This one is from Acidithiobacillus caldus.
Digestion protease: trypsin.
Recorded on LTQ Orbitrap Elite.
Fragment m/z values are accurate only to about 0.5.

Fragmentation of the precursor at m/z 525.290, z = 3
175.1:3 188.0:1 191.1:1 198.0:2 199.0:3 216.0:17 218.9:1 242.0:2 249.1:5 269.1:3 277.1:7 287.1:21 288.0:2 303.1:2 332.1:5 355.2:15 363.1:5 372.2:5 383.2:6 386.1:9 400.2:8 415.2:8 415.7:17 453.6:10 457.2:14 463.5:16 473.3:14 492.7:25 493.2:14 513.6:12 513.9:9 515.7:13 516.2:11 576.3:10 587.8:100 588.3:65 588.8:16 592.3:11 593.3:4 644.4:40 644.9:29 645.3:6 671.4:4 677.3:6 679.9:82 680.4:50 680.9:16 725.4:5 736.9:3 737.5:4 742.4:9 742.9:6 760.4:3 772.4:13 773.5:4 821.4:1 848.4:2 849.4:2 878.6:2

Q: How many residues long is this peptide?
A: Peptide length = 14 residues.

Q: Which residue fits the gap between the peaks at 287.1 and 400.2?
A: The match is leucine or isoleucine (L/I): gap 113.1, residue mass 113.1.

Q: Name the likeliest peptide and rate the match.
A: TNAILAQHHLTAQR, secure

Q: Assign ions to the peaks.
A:
- 175.1: y1+
- 199.0: b2-NH3+
- 216.0: b2+
- 269.1: b3-H2O+
- 287.1: b3+
- 363.1: y6++
- 372.2: a4+
- 383.2: b4-NH3+
- 400.2: b4+
- 457.2: y4-H2O+
- 587.8: y10++
- 588.3: y5+
- 644.4: y11++
- 679.9: y12++
- 725.4: y6+
- 736.9: y13++

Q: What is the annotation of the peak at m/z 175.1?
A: You are looking at y1+ at m/z 175.1, which corresponds to the last residue (R), charge 1+.

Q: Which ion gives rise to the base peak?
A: The peak at m/z 587.8 is assigned to y10++, which represents the last 10 residues (LAQHHLTAQR), charge 2+.